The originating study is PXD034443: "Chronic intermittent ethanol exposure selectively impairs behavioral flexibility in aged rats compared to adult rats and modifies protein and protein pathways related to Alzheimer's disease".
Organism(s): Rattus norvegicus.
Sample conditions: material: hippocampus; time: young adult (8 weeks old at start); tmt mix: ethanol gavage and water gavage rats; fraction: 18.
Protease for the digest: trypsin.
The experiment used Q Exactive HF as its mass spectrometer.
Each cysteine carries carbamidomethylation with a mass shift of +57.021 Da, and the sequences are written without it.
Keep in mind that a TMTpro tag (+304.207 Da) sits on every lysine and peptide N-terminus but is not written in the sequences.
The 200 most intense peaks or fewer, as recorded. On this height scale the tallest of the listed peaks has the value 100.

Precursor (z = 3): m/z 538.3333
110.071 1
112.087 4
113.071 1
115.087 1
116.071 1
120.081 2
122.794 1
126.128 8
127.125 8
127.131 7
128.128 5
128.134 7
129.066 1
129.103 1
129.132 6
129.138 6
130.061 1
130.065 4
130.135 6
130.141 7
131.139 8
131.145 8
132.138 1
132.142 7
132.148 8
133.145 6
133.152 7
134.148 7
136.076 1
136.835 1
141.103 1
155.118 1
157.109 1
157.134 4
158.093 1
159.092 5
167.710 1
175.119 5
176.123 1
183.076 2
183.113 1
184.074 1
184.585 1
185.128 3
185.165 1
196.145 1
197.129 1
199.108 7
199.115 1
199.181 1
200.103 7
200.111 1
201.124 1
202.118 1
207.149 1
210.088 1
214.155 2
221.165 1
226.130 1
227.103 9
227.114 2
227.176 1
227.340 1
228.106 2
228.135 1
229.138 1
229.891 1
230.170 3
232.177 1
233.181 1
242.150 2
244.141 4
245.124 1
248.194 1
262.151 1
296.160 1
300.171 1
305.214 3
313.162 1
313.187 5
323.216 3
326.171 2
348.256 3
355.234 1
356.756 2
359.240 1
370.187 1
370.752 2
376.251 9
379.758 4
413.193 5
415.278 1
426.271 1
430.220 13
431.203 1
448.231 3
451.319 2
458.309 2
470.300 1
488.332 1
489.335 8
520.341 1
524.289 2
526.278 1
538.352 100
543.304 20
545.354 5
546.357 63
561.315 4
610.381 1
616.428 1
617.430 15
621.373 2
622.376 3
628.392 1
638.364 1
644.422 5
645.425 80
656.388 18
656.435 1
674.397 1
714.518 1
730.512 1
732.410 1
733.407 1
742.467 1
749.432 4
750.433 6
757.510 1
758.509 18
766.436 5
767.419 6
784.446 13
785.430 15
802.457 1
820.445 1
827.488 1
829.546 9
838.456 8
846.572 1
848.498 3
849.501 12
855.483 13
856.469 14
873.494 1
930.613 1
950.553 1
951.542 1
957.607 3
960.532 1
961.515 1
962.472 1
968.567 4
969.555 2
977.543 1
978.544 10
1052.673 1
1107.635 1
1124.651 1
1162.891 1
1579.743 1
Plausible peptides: unknown
Observed mass: 1611.978 Da